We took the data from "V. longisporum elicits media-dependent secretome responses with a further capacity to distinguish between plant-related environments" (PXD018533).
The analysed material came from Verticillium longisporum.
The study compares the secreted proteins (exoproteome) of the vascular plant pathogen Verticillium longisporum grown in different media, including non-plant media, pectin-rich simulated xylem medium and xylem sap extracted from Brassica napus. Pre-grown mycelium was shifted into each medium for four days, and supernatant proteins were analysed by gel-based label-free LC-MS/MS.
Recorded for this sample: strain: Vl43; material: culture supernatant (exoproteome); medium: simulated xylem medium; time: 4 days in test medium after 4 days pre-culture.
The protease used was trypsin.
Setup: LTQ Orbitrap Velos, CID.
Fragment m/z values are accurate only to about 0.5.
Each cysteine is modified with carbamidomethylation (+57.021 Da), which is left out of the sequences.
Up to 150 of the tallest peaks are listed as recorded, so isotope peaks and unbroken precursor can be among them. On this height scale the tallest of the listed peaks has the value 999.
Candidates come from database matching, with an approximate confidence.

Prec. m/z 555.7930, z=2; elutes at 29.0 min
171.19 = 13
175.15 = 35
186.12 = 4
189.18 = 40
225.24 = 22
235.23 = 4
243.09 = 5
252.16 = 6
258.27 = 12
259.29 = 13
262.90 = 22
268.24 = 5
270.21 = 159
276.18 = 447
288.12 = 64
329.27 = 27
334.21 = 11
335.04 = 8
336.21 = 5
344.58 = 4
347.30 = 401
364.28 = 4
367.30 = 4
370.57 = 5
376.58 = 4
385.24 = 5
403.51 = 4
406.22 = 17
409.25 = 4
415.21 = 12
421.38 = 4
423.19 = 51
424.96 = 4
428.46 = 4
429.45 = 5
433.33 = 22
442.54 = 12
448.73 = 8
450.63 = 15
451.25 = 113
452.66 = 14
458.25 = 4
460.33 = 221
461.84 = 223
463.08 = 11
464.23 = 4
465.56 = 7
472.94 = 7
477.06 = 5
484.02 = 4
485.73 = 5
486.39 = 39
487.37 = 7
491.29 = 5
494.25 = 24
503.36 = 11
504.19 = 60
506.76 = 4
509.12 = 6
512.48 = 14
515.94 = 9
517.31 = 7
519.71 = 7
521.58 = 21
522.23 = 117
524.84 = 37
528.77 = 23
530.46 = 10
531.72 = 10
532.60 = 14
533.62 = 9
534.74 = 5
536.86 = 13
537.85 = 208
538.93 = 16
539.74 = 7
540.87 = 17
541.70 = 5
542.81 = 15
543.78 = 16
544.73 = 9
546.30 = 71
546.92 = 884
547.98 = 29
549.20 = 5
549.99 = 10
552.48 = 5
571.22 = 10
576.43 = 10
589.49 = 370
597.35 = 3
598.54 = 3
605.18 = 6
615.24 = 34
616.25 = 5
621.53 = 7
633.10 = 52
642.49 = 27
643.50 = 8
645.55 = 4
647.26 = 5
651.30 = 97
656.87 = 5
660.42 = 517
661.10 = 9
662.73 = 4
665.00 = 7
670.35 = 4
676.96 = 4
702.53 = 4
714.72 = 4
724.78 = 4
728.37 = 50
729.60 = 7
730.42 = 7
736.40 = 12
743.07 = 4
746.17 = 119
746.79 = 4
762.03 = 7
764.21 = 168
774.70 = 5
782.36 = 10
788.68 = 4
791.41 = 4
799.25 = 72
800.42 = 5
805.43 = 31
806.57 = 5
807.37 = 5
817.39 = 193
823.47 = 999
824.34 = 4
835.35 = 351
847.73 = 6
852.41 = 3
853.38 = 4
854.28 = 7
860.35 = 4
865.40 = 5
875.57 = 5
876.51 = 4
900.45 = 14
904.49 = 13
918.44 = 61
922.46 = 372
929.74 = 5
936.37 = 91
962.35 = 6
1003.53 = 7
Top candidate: STVYAELATR, probability 99%
Modifications: none; Theoretical neutral mass: 1109.5717 Da; Share of listed intensity explained: 78%; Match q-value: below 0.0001; Stretches of unproven order: S1-T2
Peak identities: 175.15 y1, 189.18 b2, 270.21 b3-18, 276.18 y2, 288.12 b3, 329.27 y3-18, 347.30 y3, 423.19 a4, 433.33 b4-18, 451.25 b4, 460.33 y4, 461.84 y8^2+, 494.25 a5, 504.19 b5-18, 522.23 b5, 546.92 parent-18^2+, 589.49 y5, 642.49 y6-18, 643.50 y6-18 13C, 651.30 b6, 660.42 y6, 805.43 y7-18, 806.57 y7-18 13C, 817.39 b8-18, 823.47 y7, 824.34 y7 13C, 835.35 b8, 918.44 b9-18, 922.46 y8, 936.37 b9